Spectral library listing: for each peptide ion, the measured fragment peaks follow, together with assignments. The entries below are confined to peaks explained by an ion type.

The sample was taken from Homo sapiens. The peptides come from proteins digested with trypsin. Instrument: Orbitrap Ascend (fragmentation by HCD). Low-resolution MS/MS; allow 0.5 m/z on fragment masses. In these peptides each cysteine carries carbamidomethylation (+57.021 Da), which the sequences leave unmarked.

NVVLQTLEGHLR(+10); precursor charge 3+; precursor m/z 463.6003
185.19(44) y1
186.14(100) a2
214.03(21) b2
298.10(11) y2
302.25(6) y5-H2O++
313.06(13) b3
409.26(11) b4-NH3 or y7-H2O++
435.31(9) y3
473.37(60) y8-H2O++
482.25(9) y8++
492.28(62) y4
529.84(14) y9-H2O++
538.68(20) y9++
588.31(6) y10++
603.30(12) y5-H2O or b11++
621.36(70) y5
622.37(9) y5 iso1
734.43(47) y6
835.49(85) y7
836.50(15) y7 iso1
963.53(46) y8
964.52(8) y8 iso1
1076.59(6) y9
P(correct): 99%